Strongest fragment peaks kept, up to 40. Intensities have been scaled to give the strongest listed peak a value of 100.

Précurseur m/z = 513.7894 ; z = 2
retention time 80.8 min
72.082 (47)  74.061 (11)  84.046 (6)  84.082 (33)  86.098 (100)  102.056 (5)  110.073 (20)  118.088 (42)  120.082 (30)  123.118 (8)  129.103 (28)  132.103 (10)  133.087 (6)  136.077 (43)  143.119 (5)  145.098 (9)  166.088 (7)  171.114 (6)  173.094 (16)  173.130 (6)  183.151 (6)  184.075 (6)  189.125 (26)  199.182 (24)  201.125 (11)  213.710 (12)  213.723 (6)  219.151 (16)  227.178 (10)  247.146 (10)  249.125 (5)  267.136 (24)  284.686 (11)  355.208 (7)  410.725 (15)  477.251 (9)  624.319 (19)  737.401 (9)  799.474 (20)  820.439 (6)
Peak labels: 118.088 = y1 +V, 189.125 = y2 +A, 477.251 = b4, 624.319 = b5 +F, 737.401 = b6 +I, 171.114 = y2-H2O, 820.439 = b7-H2O, 410.725 = b7-H2O++, 183.151 = a2, 145.098 = TA-CO internal, 173.094 = TA internal, 72.082 = imm. V, 74.061 = imm. T, 84.046 = imm. E-H2O, 86.098 = imm. L/I, 102.056 = imm. E, 110.073 = imm. H, 120.082 = imm. F
Candidate peptides:
1. PLHEFITAV	99%
Modified residues: none | Precursor error: +9.4 ppm | Explained intensity: 56% | Bonds covered: 5 of 8 | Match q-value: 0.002 | Organism: Homo sapiens | Observed mass: 1025.564 Da

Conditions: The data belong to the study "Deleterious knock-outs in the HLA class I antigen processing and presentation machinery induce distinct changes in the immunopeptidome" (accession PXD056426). Source species: Homo sapiens. The sample: strain: HAP1; material: cultured cells; extract: HLA class I immunopeptides (W6/32 immunoprecipitation). Undigested sample; no protease applied. The measurements used Q Exactive HF as the mass spectrometer and HCD for fragmentation.